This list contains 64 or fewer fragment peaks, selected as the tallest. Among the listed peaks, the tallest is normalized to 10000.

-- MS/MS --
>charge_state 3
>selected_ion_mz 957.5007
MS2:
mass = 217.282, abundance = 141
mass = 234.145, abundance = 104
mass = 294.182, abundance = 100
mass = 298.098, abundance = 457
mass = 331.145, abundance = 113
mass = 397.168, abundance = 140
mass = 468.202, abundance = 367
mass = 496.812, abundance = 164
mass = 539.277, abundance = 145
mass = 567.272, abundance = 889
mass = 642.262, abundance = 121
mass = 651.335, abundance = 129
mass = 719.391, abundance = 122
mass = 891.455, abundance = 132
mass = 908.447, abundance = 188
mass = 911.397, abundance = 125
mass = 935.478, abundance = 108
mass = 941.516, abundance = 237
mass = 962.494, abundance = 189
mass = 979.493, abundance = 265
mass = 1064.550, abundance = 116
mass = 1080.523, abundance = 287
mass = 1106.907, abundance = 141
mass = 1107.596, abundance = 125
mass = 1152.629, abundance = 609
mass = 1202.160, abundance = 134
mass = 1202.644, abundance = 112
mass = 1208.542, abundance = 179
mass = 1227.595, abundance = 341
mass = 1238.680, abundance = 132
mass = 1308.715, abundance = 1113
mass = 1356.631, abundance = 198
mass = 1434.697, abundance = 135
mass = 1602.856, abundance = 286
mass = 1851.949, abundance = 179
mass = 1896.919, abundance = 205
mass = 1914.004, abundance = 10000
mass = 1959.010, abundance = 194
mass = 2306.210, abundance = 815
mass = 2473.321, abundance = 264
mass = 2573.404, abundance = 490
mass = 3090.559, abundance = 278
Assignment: HC(cam)VAVPSC(cam)PAELLKPIHEITAEAISK
P(correct): 90%
Modifications: carbamidomethylation on C2 and carbamidomethylation on C8
Formula: C126H208N34O38S2
Calculated mass: 2869.4830 Da
Error: -1.0 ppm
Share of listed intensity explained: 29%
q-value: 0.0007
From protein: Vitellogenin 7 precursor (vtg7, A3KMS4)
Observed mass: 2869.480 Da
Residues whose order the peaks leave open: H1-C2, P6-C8, P9-E11, P15-I19, T20-I24, S25-K26
Identified fragments:
ion	m/z
y12	1308.715
b5	567.272
b21-H2O	2306.210
y21(2+)	1152.629
y24	2573.404
b2	298.098
b4	468.202
b11	1208.542
a5	539.277
b3	397.168
b13	1434.697
y22(2+)	1202.160
b8	911.397
y7	719.391
int. C(cam)VA	331.145
y2	234.145

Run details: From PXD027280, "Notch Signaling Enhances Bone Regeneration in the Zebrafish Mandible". The biological source of the sample is Danio rerio. Sample conditions: material: regenerating mandible tissue. Digestion enzyme: trypsin. Instrument of acquisition: Q Exactive HF. Fragment m/z values are singly charged equivalents where a charge could be assigned, and as recorded otherwise.